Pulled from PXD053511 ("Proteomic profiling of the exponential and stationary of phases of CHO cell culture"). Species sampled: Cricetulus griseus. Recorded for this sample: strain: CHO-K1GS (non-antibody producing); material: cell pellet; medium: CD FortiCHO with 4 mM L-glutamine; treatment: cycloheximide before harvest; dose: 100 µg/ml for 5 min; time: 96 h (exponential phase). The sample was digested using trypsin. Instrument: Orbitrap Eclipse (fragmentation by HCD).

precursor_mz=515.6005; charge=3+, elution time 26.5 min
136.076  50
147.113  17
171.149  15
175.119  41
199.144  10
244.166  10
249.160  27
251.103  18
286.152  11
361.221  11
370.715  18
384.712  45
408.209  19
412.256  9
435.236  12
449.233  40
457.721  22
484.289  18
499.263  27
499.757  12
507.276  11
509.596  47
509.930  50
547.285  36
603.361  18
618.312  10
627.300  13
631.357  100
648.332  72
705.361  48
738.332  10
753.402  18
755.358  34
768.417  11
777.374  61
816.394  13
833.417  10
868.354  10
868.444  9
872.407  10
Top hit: RVEVFHETGESVR
Assignment confidence: 99%
Modified residues: none
Theoretical neutral mass: 1543.7743 Da
Mass error: +3.5 ppm
Bonds covered: 7 of 12
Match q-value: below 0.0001
Protein: WD repeat-containing protein 76 (Wdr76, A0A9J7G8W8)
Residues: 571-583
Taxon: Cricetulus griseus
Peak labels:
* 175.119 = y1+
* 361.221 = y3+
* 547.285 = y5+
* 648.332 = y6+
* 777.374 = y7+
* 457.721 = y8++
* 484.289 = b4+
* 631.357 = b5+
* 768.417 = b6+
* 384.712 = b6++
* 449.233 = b7++
* 499.757 = b8++
* 627.300 = b11-H2O++
* 603.361 = a5+
* 509.596 = precursor-H2O+++
* 509.930 = precursor-H2O+++ 13C